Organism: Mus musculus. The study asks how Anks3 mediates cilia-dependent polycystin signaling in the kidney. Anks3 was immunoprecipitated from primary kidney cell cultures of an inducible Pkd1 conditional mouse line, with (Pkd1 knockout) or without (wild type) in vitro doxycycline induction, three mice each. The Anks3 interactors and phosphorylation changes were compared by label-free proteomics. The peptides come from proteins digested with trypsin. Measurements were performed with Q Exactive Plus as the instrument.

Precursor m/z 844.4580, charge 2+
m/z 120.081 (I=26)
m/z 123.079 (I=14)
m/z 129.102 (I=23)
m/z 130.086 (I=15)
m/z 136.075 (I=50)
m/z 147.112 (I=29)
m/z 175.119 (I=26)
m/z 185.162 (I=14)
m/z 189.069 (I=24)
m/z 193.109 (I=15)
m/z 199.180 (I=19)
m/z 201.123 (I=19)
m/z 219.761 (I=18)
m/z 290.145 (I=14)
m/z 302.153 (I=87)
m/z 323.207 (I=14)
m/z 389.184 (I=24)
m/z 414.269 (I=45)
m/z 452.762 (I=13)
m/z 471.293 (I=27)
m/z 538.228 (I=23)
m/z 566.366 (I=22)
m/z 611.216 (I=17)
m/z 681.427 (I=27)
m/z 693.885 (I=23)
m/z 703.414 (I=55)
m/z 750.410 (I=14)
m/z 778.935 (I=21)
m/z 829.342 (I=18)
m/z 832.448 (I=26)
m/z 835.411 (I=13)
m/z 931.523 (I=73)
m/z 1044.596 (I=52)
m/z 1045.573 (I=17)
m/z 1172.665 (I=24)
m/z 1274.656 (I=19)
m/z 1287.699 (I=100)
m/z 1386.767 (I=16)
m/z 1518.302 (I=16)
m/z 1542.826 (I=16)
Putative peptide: MGLVDQLVEPLGPGIK with a sodium ion in place of a proton (+21.982 Da) (unlocalised), probable, 90%
Taxon: Mus musculus
Peaks accounted for: {"1287.70": "y12", "302.15": "b3", "931.52": "y9", "1044.60": "y10", "414.27": "y4", "147.11": "y1", "681.43": "y7", "471.29": "y5", "832.45": "y8", "189.07": "b2", "1172.67": "y11", "693.89": "y13(2+)", "129.10": "y1-18", "778.94": "y15(2+)", "1274.66": "b12", "1386.77": "y13", "130.09": "y1-17"}